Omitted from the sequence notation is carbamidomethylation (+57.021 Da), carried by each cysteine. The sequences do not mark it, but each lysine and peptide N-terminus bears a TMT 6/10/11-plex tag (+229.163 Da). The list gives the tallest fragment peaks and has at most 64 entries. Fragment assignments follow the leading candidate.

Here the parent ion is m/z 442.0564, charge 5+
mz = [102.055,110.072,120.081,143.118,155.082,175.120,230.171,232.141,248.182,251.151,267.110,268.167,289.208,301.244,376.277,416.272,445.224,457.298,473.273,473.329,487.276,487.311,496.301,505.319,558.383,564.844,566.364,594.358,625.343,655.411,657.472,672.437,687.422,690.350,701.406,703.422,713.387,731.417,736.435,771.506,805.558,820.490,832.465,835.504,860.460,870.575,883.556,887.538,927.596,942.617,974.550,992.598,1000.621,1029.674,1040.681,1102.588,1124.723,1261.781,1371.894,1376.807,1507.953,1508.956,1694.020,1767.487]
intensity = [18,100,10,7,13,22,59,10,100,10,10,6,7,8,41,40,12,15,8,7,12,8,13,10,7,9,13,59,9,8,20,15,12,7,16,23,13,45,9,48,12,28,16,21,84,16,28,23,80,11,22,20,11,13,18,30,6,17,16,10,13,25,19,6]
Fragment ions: 175.120 (y1), 736.435 (y4), 835.504 (y5), 496.301 (y7^2), 457.298 (b2), 594.358 (b3), 731.417 (b4), 860.460 (b5), 487.276 (b6^2), 1102.588 (b7), 672.437 (y4-64), 771.506 (y5-64), 870.575 (y6-64), 927.596 (y7-64), 1040.681 (y8-64), 566.364 (a3), 703.422 (a4), 832.465 (a5), 102.055 (imm(E)), 110.072 (imm(H)), 230.171 (cleaved tag)
Rank 1: NLHHELELGVVM(ox)GKR 0.99
Chemical formula: C91[13C]8H166N26[15N]2O26S | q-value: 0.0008 | From protein: Oxaloacetate tautomerase FAHD1, mitochondrial (FAHD1, Q6P587) | Position in protein: 64-78 | Organism: Homo sapiens | Measured neutral mass: 2205.246 Da | Residues the ladder does not order: N1-L2, G9-V10, M12-K14

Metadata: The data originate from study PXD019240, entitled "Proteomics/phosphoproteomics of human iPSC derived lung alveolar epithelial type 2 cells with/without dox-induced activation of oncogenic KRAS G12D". In terms of species, the sample is from Homo sapiens. Conditions of this sample: strain: iPSC line with NKX2-1 GFP and SFTPC tdTomato reporters; material: iPSC-derived alveolar epithelial type 2 cells; genotype: doxycycline-inducible KRAS G12D in AAVS1; extract: whole proteome; tmt mix: doxycycline vs vehicle. The peptides come from proteins digested with trypsin. Instrument for these spectra: Q Exactive HF-X. Peaks come from MaxQuant's processed lists, in which most multiply charged fragments are given as 1+.